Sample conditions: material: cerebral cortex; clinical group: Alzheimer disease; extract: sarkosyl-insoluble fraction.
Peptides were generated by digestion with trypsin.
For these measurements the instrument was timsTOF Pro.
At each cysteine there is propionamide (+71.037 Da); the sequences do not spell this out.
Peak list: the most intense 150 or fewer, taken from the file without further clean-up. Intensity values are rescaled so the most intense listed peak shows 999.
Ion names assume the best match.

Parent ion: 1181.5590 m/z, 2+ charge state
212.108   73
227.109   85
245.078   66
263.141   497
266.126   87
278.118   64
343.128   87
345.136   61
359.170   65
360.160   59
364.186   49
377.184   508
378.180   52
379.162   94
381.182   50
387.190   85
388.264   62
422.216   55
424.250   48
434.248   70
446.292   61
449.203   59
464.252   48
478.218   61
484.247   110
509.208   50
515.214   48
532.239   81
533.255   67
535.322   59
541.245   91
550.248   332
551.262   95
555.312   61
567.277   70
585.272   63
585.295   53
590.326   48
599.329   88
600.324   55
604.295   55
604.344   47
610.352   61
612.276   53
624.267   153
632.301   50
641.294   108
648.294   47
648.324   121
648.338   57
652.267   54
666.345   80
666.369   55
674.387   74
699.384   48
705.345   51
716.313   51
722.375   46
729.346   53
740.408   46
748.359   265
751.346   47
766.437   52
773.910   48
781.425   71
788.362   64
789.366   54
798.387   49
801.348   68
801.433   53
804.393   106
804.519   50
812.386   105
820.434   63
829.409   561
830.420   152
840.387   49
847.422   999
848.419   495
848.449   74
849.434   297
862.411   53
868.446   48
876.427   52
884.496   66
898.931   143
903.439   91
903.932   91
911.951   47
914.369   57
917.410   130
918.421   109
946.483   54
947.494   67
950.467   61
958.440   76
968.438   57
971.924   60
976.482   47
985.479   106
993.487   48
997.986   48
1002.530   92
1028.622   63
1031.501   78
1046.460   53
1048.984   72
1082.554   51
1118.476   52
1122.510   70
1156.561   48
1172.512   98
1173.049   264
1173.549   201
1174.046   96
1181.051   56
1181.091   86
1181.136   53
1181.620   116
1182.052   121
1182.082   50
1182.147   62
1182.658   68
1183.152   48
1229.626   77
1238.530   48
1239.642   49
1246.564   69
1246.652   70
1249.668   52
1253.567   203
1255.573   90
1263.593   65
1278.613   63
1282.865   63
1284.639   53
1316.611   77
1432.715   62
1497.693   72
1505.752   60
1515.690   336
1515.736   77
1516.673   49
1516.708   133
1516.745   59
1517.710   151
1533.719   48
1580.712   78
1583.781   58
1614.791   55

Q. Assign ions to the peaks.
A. {"263.141": "y2 +PF", "377.184": "y3 +N", "641.294": "y5 +TY", "788.362": "y6 +F", "917.410": "y7 +E", "1046.460": "y8 +E", "1515.690": "y13", "1614.791": "y14 +V", "364.186": "b3 +YSI", "550.248": "b5 +GE", "748.359": "b7 +PT", "847.422": "b8 +V", "1031.501": "b10 +PS", "359.170": "y3-H2O", "360.160": "y3-NH3", "624.267": "y5-NH3", "1497.693": "y13-H2O", "532.239": "b5-H2O", "829.409": "b8-H2O", "1173.049": "prec-NH3^2+", "379.162": "internal TYN", "387.190": "internal SIGE", "789.366": "y6 13C", "848.419": "b8 13C", "918.421": "y7 13C", "1173.549": "prec-NH3^2+ 13C", "1174.046": "prec-NH3^2+ 13C2"}

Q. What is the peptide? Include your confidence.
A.
* YSIGEPTVPSTLAEEFTYNPF, firm

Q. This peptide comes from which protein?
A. Hydroxyacylglutathione hydrolase, mitochondrial (HAGH, Q16775), residues 252 to 272.